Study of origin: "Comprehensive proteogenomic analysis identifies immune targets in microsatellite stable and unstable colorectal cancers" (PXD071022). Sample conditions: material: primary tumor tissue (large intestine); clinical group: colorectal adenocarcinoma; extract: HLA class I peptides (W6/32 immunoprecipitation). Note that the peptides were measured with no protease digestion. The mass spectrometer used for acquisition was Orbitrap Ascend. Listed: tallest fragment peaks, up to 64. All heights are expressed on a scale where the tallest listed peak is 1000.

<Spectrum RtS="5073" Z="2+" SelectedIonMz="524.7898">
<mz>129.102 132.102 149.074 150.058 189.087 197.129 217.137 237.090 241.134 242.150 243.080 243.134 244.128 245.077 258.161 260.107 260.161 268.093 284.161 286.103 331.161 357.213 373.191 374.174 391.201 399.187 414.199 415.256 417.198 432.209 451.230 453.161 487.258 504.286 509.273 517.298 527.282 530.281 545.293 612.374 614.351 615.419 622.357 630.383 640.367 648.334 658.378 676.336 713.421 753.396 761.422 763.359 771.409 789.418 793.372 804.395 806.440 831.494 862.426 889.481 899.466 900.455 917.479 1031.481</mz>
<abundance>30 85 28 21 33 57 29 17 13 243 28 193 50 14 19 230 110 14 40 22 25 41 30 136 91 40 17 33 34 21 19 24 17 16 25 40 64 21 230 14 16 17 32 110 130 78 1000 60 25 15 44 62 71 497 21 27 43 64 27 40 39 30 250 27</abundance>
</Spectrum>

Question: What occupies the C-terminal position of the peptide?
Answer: L/I, that is, leucine or isoleucine.

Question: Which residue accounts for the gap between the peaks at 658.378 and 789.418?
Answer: The difference is 131.040, which corresponds to methionine (M), residue mass 131.040.

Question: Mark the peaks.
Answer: y1 at 132.102 | internal-ST at 189.087 | y2-H2O at 242.150 | y2-NH3 at 243.134 | b2 at 244.128 | internal-MQ at 260.107 | y2 at 260.161 | b3 at 331.161 | y3-H2O at 373.191 | y3-NH3 at 374.174 | y3 at 391.201 | b4-H2O at 414.199 | internal-STLI at 415.256 | internal-DSTL at 417.198 | b4 at 432.209 | y4-NH3 at 487.258 | y4 at 504.286 | a5 at 517.298 | b5-H2O at 527.282 | b5 at 545.293 | a6 at 630.383 | b6-H2O at 640.367 | b6 at 658.378 | a7 at 761.422 | b7-H2O at 771.409 | b7 at 789.418 | a8 at 889.481 | b8-H2O at 899.466 | b8-NH3 at 900.455 | b8 at 917.479

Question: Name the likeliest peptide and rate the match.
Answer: KDSTLIMQL
Confidence in the match: 0.99